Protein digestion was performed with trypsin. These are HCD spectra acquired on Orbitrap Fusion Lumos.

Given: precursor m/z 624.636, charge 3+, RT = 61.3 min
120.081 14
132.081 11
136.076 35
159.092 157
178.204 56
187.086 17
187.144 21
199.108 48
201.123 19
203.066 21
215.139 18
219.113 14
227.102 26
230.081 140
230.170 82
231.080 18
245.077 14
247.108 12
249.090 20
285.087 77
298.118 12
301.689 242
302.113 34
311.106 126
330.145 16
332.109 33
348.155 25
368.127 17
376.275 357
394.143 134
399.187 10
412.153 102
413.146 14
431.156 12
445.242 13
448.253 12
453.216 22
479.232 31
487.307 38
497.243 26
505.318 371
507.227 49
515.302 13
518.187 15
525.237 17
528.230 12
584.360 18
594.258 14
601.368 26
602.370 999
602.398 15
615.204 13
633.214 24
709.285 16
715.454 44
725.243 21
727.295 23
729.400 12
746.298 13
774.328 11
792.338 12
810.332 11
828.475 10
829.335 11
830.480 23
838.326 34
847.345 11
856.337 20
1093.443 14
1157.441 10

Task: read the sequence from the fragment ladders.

With m/z 624.636 and charge 3+, the precursor has a neutral mass of 1870.886 Da.

y ions, from the C-terminus, starting at water plus a proton (19.018):
y1 376.275: +357.257 = K(+229.16)
y2 505.318: +129.043 = E
y3 602.370: +97.052 = P
y4 715.454: +113.084 = L/I
y5 830.480: +115.026 = D
MH+ exceeds the last y ion by 1041.41, corresponding to an unread stretch

Beginning at a proton (1.007), read the b ions from the N-terminus:
b2 311.106: +310.099 = a gap (could be M(+15.99) + Y, in either order)
b3 412.153: +101.047 = T
b4 525.237: +113.084 = L/I
b6 727.295: +202.058 = a gap (could be A + M, or D + S, in either order)
b7 856.337: +129.042 = E
b9 1157.441: +301.104 = a gap (could be D + W, in either order)

The complement of y 830.480 lies 186.08 from b 856.337: W

From these steps alone: (310.099 Da)TL(202.058 Da)EWDLPEK(tmt). I and L are not distinguished.

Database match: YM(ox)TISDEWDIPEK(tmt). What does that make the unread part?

YM(ox) weighs 310.099, for the gap of 310.099.
SD weighs 202.059, for the gap of 202.058.
The peptide's calculated mass is 1870.886 Da.

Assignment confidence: very high
Explained peaks: 136.076 -> immonium Y, 159.092 -> immonium W, 187.144 -> internal-TI-CO, 199.108 -> internal-PE-CO, 201.123 -> internal-IS, 203.066 -> internal-SD, 215.139 -> internal-TI, 227.102 -> internal-PE, 230.170 -> whole tag, 231.080 -> internal-M(ox)T-H2O, 245.077 -> internal-DE, 247.108 -> b2-CH4SO, 249.090 -> internal-M(ox)T, 301.689 -> y3++, 302.113 -> internal-WD, 311.106 -> b2, 332.109 -> internal-SDE, 348.155 -> b3-CH4SO, 376.275 -> y1, 394.143 -> b3-H2O, 412.153 -> b3, 413.146 -> internal-DEW-H2O, 431.156 -> internal-DEW, 487.307 -> y2-H2O, 497.243 -> a4, 505.318 -> y2, 507.227 -> b4-H2O, 518.187 -> internal-SDEW, 525.237 -> b4, 584.360 -> y3-H2O, 594.258 -> b5-H2O, 602.370 -> y3, 709.285 -> b6-H2O, 715.454 -> y4, 727.295 -> b6, 792.338 -> b7-CH4SO, 830.480 -> y5, 838.326 -> b7-H2O, 856.337 -> b7, 1093.443 -> b9-CH4SO, 1157.441 -> b9